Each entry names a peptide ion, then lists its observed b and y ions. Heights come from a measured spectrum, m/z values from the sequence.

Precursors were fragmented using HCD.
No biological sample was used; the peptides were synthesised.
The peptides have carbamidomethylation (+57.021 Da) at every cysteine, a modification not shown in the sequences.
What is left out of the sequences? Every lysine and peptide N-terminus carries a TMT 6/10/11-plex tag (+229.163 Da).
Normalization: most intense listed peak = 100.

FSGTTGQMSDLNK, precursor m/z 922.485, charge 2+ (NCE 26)
376.28	38.0% (y1+)
377.24	39.0% (b1+)
464.27	22.0% (b2+)
490.32	21.0% (y2+)
521.29	10.0% (b3+)
603.40	100.0% (y3+)
622.34	18.0% (b4+)
718.43	10.0% (y4+)
723.39	20.0% (b5+)
734.37	3.0% (y12++)
780.41	9.0% (b6+)
805.46	24.0% (y5+)
908.47	27.0% (b7+)
936.50	21.0% (y6+)
1039.51	17.0% (b8+)
1064.56	9.0% (y7+)
1121.58	24.0% (y8+)
1126.54	9.0% (b9+)
1222.63	19.0% (y9+)
1241.57	79.0% (b10+)
1323.68	6.0% (y10+)
1354.65	13.0% (b11+)
1380.70	18.0% (y11+)
1467.73	35.0% (y12+)
1468.69	28.0% (b12+)

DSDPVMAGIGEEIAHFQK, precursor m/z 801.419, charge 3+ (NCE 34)
345.20	9.0% (b1+)
376.28	41.0% (y1+)
394.73	51.0% (y4++)
430.25	19.0% (y5++)
486.80	11.0% (y6++)
504.33	55.0% (y2+)
547.26	100.0% (b3+)
551.32	9.0% (y7++)
651.40	89.0% (y3+)
729.40	9.0% (y11++)
743.38	56.0% (b5+)
764.92	11.0% (y12++)
788.46	71.0% (y4+)
830.44	6.0% (y13++)
859.50	56.0% (y5+)
874.42	24.0% (b6+)
876.43	11.0% (b15++)
928.50	28.0% (y15++)
945.45	26.0% (b7+)
949.96	7.0% (b16++)
972.58	16.0% (y6+)
1002.48	40.0% (b8+)
1101.63	9.0% (y7+)
1115.56	18.0% (b9+)
1287.69	16.0% (y9+)
1301.62	7.0% (b11+)
1430.67	13.0% (b12+)
1614.79	8.0% (b14+)

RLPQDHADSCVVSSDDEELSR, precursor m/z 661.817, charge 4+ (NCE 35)
175.12	22.8% (y1+)
262.15	12.7% (y2+)
349.87	2.5% (b7+++)
375.24	10.1% (y3+)
386.27	3.8% (b1+)
388.21	43.0% (b8+++)
417.22	17.7% (b9+++)
420.25	26.6% (b5++)
470.56	12.7% (b10+++)
488.78	19.0% (b6++)
504.28	13.9% (y4+)
524.30	11.4% (b7++)
581.81	50.6% (b8++)
625.33	35.4% (b9++)
633.32	27.9% (y5+)
705.34	53.2% (b10++)
748.35	27.9% (y6+)
754.88	24.0% (b11++)
804.41	7.6% (b12++)
839.49	24.0% (b5+)
847.93	3.8% (b13++)
863.37	21.5% (y7+)
950.41	36.7% (y8+)
1037.44	100.0% (y9+)
1136.51	31.6% (y10+)
1235.57	3.8% (y11+)

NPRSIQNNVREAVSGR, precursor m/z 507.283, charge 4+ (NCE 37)
175.12	55.0% (y1+)
232.14	6.0% (y2+)
299.19	33.0% (b3++)
319.17	36.0% (y3+)
342.70	10.0% (b4++)
344.21	60.0% (b1+)
387.71	8.0% (y7++)
399.25	19.0% (b5++)
418.24	28.0% (y4+)
437.25	13.0% (y8++)
441.27	2.0% (b2+)
463.27	27.0% (b6++)
470.27	32.0% (b10+++)
489.28	48.0% (y5+)
494.27	13.0% (y9++)
513.28	16.0% (b11+++)
520.30	58.0% (b7++)
536.96	24.0% (b12+++)
551.29	39.0% (y10++)
561.64	37.0% (y15+++)
569.99	19.0% (b13+++)
577.32	100.0% (b8++)
599.00	17.0% (b14+++)
615.32	84.0% (y11++)
618.00	37.0% (b15+++)
618.32	100.0% (y6+)
626.85	21.0% (b9++)
671.86	23.0% (y12++)
715.38	64.0% (y13++)

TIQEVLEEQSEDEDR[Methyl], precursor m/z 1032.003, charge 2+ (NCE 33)
189.13	100.0% (y1+)
304.16	32.0% (y2+)
331.22	68.0% (b1+)
433.20	69.0% (y3+)
444.30	47.0% (b2+)
548.23	16.0% (y4+)
572.36	35.0% (b3+)
701.40	57.0% (b4+)
764.31	10.0% (y6+)
800.47	49.0% (b5+)
892.36	16.0% (y7+)
913.56	31.0% (b6+)
1021.41	22.0% (y8+)
1042.60	28.0% (b7+)
1150.45	14.0% (y9+)
1171.64	22.0% (b8+)
1263.53	21.0% (y10+)
1299.70	6.0% (b9+)
1362.60	10.0% (y11+)
1491.64	14.0% (y12+)
1619.70	10.0% (y13+)
1630.80	10.0% (b12+)
1732.79	11.0% (y14+)

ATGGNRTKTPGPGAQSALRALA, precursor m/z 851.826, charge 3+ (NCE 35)
301.21	91.6% (b1+)
393.72	33.3% (b6++)
402.26	33.3% (b2+)
430.28	16.7% (y4+)
444.25	8.3% (b7++)
527.80	25.0% (y11++)
543.36	8.3% (y5+)
604.84	25.0% (y13++)
622.88	41.7% (b8++)
630.34	8.3% (b5+)
673.40	58.3% (b9++)
701.43	25.0% (y7+)
750.44	58.3% (b11++)
786.44	33.3% (b6+)
798.96	8.3% (b12++)
827.48	16.7% (b13++)
829.49	25.0% (y8+)
833.99	16.7% (y15++)
862.99	16.7% (b14++)
884.52	16.7% (y16++)
900.53	16.7% (y9+)
927.02	25.0% (b15++)
957.55	16.7% (y10+)
962.57	16.7% (y17++)
970.54	33.3% (b16++)
1006.06	25.0% (b17++)
1054.60	50.0% (y11+)
1062.60	41.7% (b18++)
1076.61	33.3% (y20++)
1111.62	25.0% (y12+)
1127.13	66.6% (y21++)
1140.65	8.3% (b19++)
1176.17	16.7% (b20++)
1208.67	100.0% (y13+)
1309.72	16.7% (y14+)

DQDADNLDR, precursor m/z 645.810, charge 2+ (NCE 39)
175.12	100.0% (y1+)
290.15	7.0% (y2+)
345.20	41.0% (b1+)
403.23	5.0% (y3+)
473.26	13.0% (b2+)
517.27	62.0% (y4+)
588.28	56.0% (b3+)
632.30	4.0% (y5+)
659.32	14.0% (b4+)
703.34	39.0% (y6+)
774.35	49.0% (b5+)
818.36	6.0% (y7+)
888.39	26.0% (b6+)
946.42	18.0% (y8+)
1001.47	3.0% (b7+)
1116.50	12.0% (b8+)

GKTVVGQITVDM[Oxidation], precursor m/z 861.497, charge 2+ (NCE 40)
166.05	15.0% (y1+)
281.08	27.0% (y2+)
287.19	5.0% (b1+)
380.15	2.0% (y3+)
481.20	1.0% (y4+)
500.83	29.0% (b6++)
564.86	100.0% (b7++)
621.40	22.0% (b8++)
644.45	7.0% (b2+)
671.93	12.0% (b9++)
721.46	1.0% (b10++)
745.50	12.0% (b3+)
778.97	3.0% (b11++)
844.57	17.0% (b4+)
943.63	14.0% (b5+)
1000.66	14.0% (b6+)
1128.71	22.0% (b7+)
1241.80	3.0% (b8+)
1342.85	1.0% (b9+)

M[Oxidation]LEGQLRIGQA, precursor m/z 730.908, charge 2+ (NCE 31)
218.11	11.1% (y2+)
275.14	20.4% (y3+)
388.22	18.5% (y4+)
490.29	18.5% (b2+)
537.30	66.7% (b7++)
544.32	22.2% (y5+)
593.84	22.2% (b8++)
619.33	35.2% (b3+)
622.36	18.5% (b9++)
686.38	100.0% (b10++)
785.46	11.1% (y7+)
804.41	31.5% (b5+)
842.48	70.4% (y8+)
917.50	11.1% (b6+)
971.53	24.1% (y9+)
1243.70	11.1% (b9+)

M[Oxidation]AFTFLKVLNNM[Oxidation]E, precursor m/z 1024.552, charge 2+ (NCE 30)
295.10	12.0% (y2+)
377.21	67.0% (b1+)
409.14	23.0% (y3+)
448.24	31.0% (b2+)
523.18	19.0% (y4+)
595.31	33.0% (b3+)
636.27	18.0% (y5+)
657.39	53.0% (b7++)
696.36	22.0% (b4+)
706.92	77.0% (b8++)
735.33	11.0% (y6+)
763.46	100.0% (b9++)
820.49	68.0% (b10++)
843.43	22.0% (b5+)
877.51	69.0% (b11++)
951.03	35.0% (b12++)
956.51	24.0% (b6+)
1092.59	22.0% (y7+)
1205.68	12.0% (y8+)
1313.77	10.0% (b7+)
1352.74	12.0% (y9+)
1412.84	8.0% (b8+)

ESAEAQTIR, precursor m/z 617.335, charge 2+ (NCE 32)
175.12	78.0% (y1+)
288.20	12.0% (y2+)
446.24	19.0% (b2+)
517.28	24.0% (b3+)
588.35	77.0% (y5+)
646.32	100.0% (b4+)
717.36	63.0% (b5+)
788.43	22.0% (y7+)
845.42	75.0% (b6+)
875.46	93.0% (y8+)
946.47	82.0% (b7+)
1059.55	46.0% (b8+)

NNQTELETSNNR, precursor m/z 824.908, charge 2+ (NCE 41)
175.12	100.0% (y1+)
289.16	22.0% (y2+)
344.21	92.0% (b1+)
403.20	13.0% (y3+)
458.26	79.0% (b2+)
490.24	31.0% (y4+)
586.31	63.0% (b3+)
591.28	98.0% (y5+)
687.36	59.0% (b4+)
720.33	33.0% (y6+)
833.41	55.0% (y7+)
929.49	52.0% (b6+)
962.45	25.0% (y8+)
1058.53	40.0% (b7+)
1063.50	35.0% (y9+)
1159.58	10.0% (b8+)
1191.56	10.0% (y10+)
1305.60	23.0% (y11+)

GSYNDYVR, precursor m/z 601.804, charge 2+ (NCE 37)
175.12	43.0% (y1+)
274.19	4.0% (y2+)
287.19	4.0% (b1+)
374.22	10.0% (b2+)
437.25	49.0% (y3+)
537.29	11.0% (b3+)
552.28	3.0% (y4+)
651.33	12.0% (b4+)
666.32	2.0% (y5+)
766.36	100.0% (b5+)
829.38	3.0% (y6+)
916.42	3.0% (y7+)
929.42	20.0% (b6+)
1028.49	10.0% (b7+)

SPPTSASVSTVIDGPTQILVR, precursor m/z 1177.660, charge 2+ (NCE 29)
175.12	10.0% (y1+)
274.19	1.0% (y2+)
317.20	29.0% (b1+)
387.27	2.0% (y3+)
612.36	3.0% (b4+)
699.39	3.0% (b5+)
770.42	6.0% (b6+)
826.51	2.0% (y7+)
857.46	5.0% (b7+)
883.54	100.0% (y8+)
956.53	8.0% (b8+)
971.04	1.0% (y19++)
998.56	8.0% (y9+)
1019.56	87.0% (y20++)
1043.56	5.0% (b9+)
1111.65	9.0% (y10+)
1144.60	5.0% (b10+)
1210.72	5.0% (y11+)
1243.67	8.0% (b11+)
1311.76	4.0% (y12+)
1356.76	6.0% (b12+)
1398.80	15.0% (y13+)
1471.78	47.0% (b13+)
1497.86	3.0% (y14+)
1528.81	2.0% (b14+)
1584.90	6.0% (y15+)
1655.93	3.0% (y16+)
1742.96	4.0% (y17+)
1941.07	4.0% (y19+)